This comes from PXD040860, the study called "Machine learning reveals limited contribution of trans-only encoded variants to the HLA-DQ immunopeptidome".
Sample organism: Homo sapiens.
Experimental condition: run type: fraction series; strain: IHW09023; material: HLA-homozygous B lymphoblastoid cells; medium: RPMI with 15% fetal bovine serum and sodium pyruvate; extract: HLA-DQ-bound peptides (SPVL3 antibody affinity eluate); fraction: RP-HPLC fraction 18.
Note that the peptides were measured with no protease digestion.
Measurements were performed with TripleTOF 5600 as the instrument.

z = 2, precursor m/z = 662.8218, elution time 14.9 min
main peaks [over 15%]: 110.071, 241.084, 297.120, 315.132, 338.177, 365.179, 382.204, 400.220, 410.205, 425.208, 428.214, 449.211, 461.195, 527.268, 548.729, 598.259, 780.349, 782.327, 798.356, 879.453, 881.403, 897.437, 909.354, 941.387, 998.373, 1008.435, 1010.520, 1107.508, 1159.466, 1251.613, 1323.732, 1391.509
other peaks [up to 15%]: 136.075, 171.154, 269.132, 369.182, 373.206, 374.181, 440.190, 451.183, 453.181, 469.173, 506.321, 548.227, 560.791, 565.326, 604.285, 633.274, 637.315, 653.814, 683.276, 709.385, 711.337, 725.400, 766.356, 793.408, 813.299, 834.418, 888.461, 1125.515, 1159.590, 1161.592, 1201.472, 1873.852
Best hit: EGQLVSIHSPEE (99%)
PTMs: none | Mass error: -1.2 ppm | Backbone bonds with an ion: 6 of 11 | Neutral mass: 1323.629 Da | Residues the ladder does not order: E1-Q3, S9-E12
Fragment assignments:
110.07 immonium H
297.12 b_3-H2O
315.13 b_3
400.22 a_4
410.21 b_4-H2O
428.21 b_4
449.21 y_8++
461.20 y_4
527.27 b_5
560.79 y_10-H2O++
598.26 y_5
653.81 precursor-H2O++
709.39 b_7-H2O
711.34 y_6
780.35 y_7-H2O
798.36 y_7
879.45 y_8-H2O
897.44 y_8
1010.52 y_9
1159.59 b_11-H2O